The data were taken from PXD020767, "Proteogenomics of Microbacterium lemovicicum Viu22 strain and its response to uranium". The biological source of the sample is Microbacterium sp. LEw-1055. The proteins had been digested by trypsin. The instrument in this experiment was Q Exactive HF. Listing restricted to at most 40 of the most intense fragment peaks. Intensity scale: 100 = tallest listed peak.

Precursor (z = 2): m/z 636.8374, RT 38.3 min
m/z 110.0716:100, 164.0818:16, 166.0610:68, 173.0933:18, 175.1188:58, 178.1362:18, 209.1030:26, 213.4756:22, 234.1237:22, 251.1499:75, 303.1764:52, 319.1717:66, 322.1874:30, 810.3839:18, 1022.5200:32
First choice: IHAVAYALDGSR 90%
PTMs: none; Chemical formula: C56H89N17O17; Calculated mass: 1271.6622 Da; Mass error: -1.6 ppm; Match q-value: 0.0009; Order not fixed by the main ion series: I1-H2, V4-D9, G10-S11
Fragment assignments: immonium H = 110.0716, y1 = 175.1188, int. HA = 209.1030, b2 = 251.1499, y3 = 319.1717, b3 = 322.1874, y10 = 1022.5200